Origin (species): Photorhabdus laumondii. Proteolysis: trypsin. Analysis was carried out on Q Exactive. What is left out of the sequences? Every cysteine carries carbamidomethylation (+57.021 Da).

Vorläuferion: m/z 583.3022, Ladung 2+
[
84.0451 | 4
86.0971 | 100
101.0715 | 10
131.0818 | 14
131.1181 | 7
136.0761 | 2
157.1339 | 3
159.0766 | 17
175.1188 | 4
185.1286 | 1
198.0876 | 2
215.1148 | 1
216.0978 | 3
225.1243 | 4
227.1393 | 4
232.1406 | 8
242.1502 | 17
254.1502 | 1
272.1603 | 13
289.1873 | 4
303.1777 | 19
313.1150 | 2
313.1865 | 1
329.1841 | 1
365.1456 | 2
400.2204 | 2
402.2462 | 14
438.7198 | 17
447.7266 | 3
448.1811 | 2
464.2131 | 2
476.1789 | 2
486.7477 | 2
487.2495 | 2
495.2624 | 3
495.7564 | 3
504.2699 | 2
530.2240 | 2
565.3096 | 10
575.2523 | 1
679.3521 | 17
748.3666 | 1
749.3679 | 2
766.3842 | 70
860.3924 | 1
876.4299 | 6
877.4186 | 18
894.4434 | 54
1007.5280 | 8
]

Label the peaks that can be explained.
[(175.1188, "y1"), (232.1406, "y2"), (303.1777, "y3"), (402.2462, "y4"), (565.3096, "y5"), (679.3521, "y6"), (766.3842, "y7"), (894.4434, "y8"), (447.7266, "y8^2"), (1007.5280, "y9"), (504.2699, "y9^2"), (159.0766, "b2"), (272.1603, "b3"), (400.2204, "b4"), (487.2495, "b5"), (215.1148, "y2-17"), (876.4299, "y8-18"), (877.4186, "y8-17"), (438.7198, "y8-18^2"), (495.2624, "y9-18^2"), (495.7564, "y9-17^2"), (254.1502, "b3-18"), (131.0818, "a2"), (157.1339, "internal AI-28"), (185.1286, "internal AI"), (198.0876, "internal QS-18"), (216.0978, "internal QS"), (242.1502, "internal IQ"), (313.1865, "internal AIQ"), (329.1841, "internal IQS"), (365.1456, "internal SNY"), (464.2131, "internal SNYV"), (84.0451, "Q-17 immonium"), (86.0971, "L/I immonium"), (101.0715, "Q immonium"), (136.0761, "Y immonium")]

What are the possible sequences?
SAIQSNYVAGR
Certainty: high

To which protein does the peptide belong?
asparaginase (ansB, A0A6L9JHK8), residues 41 to 51.

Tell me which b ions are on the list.
b2, b3, b4 and b5.

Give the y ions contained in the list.
y1, y2, y3, y4, y5, y6, y7, y8 and y9.

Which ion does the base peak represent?
At m/z 86.0971 the ion is L/I immonium, which denotes the immonium ion of leucine or isoleucine.